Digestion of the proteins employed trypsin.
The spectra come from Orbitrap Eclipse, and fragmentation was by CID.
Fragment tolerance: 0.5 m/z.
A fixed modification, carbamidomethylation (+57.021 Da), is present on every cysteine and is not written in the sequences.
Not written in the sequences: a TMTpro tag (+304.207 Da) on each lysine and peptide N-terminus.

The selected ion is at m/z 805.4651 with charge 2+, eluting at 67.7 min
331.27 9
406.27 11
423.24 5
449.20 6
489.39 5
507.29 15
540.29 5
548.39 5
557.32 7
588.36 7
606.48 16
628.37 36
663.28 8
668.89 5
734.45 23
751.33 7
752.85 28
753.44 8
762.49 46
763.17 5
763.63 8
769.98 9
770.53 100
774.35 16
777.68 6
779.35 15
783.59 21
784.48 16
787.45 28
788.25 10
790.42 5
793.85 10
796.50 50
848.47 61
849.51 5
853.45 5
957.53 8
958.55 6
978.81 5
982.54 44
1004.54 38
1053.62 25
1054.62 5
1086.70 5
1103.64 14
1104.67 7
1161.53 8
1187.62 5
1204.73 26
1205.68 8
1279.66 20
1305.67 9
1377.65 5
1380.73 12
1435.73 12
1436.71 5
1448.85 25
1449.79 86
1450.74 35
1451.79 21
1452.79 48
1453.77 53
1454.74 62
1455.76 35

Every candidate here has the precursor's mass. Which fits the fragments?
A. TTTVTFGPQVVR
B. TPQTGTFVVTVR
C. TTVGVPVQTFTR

The answer is C, TTVGVPVQTFTR.

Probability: 99%
Assigned peaks: [(406.27, "b_1"), (423.24, "y_3"), (489.39, "b_2-18"), (507.29, "b_2"), (588.36, "b_3-18"), (606.48, "b_3"), (663.28, "b_4"), (734.45, "a_5 or y_6-17"), (751.33, "y_6"), (762.49, "b_5"), (796.50, "p-18(2+)"), (848.47, "y_7"), (849.51, "y_7 M+1"), (1004.54, "y_9"), (1086.70, "b_8"), (1103.64, "y_10"), (1104.67, "y_10 M+1"), (1204.73, "y_11"), (1205.68, "y_11 M+1"), (1435.73, "b_11"), (1436.71, "b_11 M+1")]